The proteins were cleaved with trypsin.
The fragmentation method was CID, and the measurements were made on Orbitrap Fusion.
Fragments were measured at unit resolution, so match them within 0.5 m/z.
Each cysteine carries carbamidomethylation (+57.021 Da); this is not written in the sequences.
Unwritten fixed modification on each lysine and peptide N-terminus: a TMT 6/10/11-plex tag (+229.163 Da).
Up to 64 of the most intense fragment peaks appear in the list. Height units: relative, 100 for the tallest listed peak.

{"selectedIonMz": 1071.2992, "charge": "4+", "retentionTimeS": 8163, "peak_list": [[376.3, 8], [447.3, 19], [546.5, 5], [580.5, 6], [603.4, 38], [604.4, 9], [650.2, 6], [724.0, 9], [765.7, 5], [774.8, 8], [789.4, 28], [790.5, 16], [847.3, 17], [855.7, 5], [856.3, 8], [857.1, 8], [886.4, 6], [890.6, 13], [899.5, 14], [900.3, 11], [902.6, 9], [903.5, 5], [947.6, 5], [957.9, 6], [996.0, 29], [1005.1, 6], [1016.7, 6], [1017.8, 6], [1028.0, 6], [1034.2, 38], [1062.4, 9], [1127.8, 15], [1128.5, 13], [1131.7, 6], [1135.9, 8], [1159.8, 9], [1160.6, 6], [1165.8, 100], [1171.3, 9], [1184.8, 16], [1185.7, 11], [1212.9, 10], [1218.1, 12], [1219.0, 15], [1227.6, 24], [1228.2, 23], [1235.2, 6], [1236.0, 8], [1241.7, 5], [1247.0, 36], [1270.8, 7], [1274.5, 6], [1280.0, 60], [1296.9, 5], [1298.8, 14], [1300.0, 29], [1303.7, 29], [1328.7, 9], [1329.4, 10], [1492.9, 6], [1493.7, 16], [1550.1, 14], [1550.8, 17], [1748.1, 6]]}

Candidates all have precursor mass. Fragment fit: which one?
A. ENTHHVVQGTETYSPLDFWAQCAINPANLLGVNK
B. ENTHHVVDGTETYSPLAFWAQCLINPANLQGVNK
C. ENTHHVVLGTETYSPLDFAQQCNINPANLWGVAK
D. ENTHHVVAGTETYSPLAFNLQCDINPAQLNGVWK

Candidate C. Count of matched b and y ions: 7 for A, 13 for B, 27 for C and 6 for D.

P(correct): 99%
Explained peaks:
- 376.3: y1
- 447.3: y2
- 546.5: y3
- 603.4: y4
- 789.4: y5
- 902.6: y6
- 1016.7: y7
- 1184.8: y9
- 1298.8: y10
- 1270.8: y32^3
- 947.6: b6
- 1159.8: b8
- 580.5: b8^2
- 724.0: b11^2
- 899.5: b14^2
- 1062.4: b17^2
- 1171.3: b19^2
- 1235.2: b20^2
- 1492.9: b24^2
- 1550.1: b25^2
- 1127.8: b28^3
- 1227.6: b30^3
- 1131.7: a8
- 604.4: y4 13C
- 790.5: y5 13C
- 903.5: y6 13C
- 1185.7: y9 13C